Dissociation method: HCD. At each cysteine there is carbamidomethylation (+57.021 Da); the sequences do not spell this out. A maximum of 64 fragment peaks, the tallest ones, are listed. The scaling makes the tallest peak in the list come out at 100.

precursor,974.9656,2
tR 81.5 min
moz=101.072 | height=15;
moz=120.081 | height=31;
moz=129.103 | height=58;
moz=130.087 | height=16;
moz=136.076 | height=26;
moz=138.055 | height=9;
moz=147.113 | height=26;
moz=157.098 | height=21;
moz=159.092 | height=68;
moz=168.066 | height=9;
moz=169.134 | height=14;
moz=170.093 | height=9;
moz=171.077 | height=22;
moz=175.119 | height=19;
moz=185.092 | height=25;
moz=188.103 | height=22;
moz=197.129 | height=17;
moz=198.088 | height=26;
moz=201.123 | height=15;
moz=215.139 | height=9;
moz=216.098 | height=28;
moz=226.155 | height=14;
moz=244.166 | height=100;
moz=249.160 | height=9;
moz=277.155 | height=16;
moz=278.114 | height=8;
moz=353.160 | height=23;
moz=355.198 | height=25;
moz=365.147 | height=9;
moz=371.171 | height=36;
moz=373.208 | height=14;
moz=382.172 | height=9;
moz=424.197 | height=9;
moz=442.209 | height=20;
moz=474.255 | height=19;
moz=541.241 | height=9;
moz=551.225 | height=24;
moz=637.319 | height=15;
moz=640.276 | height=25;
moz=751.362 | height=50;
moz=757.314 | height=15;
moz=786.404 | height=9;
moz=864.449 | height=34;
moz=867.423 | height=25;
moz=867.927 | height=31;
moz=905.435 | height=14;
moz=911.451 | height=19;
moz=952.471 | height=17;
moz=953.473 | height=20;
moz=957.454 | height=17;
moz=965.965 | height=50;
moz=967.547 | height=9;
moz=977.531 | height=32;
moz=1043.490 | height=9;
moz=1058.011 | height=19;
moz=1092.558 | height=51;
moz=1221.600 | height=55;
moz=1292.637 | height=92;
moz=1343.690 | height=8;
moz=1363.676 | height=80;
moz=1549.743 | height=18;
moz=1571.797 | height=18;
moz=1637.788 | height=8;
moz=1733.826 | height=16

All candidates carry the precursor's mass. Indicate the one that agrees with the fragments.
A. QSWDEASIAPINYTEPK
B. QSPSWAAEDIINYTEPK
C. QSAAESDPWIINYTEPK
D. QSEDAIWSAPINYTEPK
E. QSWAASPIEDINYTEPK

B, QSPSWAAEDIINYTEPK.

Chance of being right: 99%
Peak assignments: 147.113 -> y1 +K | 244.166 -> y2 +P | 373.208 -> y3 +E | 474.255 -> y4 +T | 637.319 -> y5 +Y | 751.362 -> y6 +N | 864.449 -> y7 +I | 977.531 -> y8 +I | 1092.558 -> y9 +D | 1221.600 -> y10 +E | 1292.637 -> y11 +A | 1363.676 -> y12 +A | 1549.743 -> y13 +W | 1733.826 -> y15 +PS | 867.423 -> y15 2+ | 216.098 -> b2 +QS | 129.103 -> y1-H2O | 130.087 -> y1-NH3 | 226.155 -> y2-H2O | 355.198 -> y3-H2O | 198.088 -> b2-H2O | 382.172 -> b4-H2O | 640.276 -> b6-NH3 | 101.072 -> a1 | 188.103 -> a2 | 965.965 -> p-H2O 2+ | 157.098 -> SP-CO internal | 185.092 -> SP internal | 278.114 -> NY internal | 353.160 -> PSW-H2O internal | 371.171 -> PSW internal | 442.209 -> PSWA internal | 136.076 -> immonium Y | 159.092 -> immonium W | 867.927 -> y15 2+ isotope